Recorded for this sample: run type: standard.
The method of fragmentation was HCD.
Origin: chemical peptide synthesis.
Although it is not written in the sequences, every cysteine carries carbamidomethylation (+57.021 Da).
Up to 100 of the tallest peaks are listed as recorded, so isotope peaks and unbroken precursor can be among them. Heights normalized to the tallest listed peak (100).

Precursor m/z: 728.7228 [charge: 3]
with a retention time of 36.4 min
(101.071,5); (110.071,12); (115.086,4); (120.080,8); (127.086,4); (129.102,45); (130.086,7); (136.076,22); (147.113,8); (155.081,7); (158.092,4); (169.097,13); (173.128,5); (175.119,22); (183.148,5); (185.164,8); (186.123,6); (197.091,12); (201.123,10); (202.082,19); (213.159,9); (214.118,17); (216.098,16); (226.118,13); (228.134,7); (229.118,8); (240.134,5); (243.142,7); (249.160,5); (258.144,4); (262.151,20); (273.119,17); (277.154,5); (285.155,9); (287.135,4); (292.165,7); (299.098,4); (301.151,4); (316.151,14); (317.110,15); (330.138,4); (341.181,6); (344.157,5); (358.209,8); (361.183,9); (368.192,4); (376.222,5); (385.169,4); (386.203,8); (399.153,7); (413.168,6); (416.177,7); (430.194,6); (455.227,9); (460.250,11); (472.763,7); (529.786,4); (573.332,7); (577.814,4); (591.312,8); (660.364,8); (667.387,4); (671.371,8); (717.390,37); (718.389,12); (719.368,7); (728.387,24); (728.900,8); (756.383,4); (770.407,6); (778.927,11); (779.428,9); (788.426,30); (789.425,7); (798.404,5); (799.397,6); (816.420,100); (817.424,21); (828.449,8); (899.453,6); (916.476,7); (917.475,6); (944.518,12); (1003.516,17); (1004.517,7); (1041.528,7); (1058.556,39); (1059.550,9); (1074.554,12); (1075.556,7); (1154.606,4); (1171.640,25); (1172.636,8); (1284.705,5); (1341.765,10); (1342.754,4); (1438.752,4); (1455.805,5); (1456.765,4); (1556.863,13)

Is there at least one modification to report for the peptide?
No, there is none to report.

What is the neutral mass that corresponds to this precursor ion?
2183.147 Da; that is (m/z − 1.00728) times 3.

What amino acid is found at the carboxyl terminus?
R, arginine.

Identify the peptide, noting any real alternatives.
- VNSDLVTNGLINKPQSLESR (prob. 99%)

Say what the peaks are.
imm. Q (101.071) | y1-NH3 (158.092) | int(VT-CO) (173.128) | y1 (175.119) | int(LV-CO) (185.164) | a2 (186.123) | b2-NH3 (197.091) | int(VT) (201.123) | int(NS) (202.082) | int(LV) (213.159) | b2 (214.118) | int(TN) (216.098) | int(PQ) (226.118) | int(IN) (228.134) | int(DL) (229.118) | y2 (262.151) | int(TNG) (273.119) | int(NGL) (285.155) | int(NSD-H2O) (299.098) | b3 (301.151) | int(SDL) (316.151) | int(NSD) (317.110) | int(TNGL) (386.203) | b4-NH3 (399.153) | b4 (416.177) | int(NSDL) (430.194) | y8++ (472.763) | y9++ (529.786) | y10-NH3++ (577.814) | y5 (591.312) | y12++ (671.371) | y6 (719.368) | y14-NH3++ (770.407) | y14++ (778.927) | y14++ M+1 (779.428) | b15-H2O++ (788.426) | y7-H2O (798.404) | y7-NH3 (799.397) | y7 (816.420) | y7 M+1 (817.424) | y15++ (828.449) | y8 (944.518) | y9-NH3 (1041.528) | y9 (1058.556) | y9 M+1 (1059.550) | y10-NH3 (1154.606) | y10 (1171.640) | y10 M+1 (1172.636) | y11 (1284.705) | y12 (1341.765) | y13-NH3 (1438.752) | y13 (1455.805) | y14 (1556.863)
Probable second peptide in the scan: YKYIVLNSQASQAGSLVGER, charge 3, m/z 728.39; its peaks: b2 (292.165) | y3 (361.183) | b3 (455.227) | y4 (460.250) | y5 (573.332) | y6 (660.364) | y7 (717.390) | y10 (1003.516) | y11 (1074.554)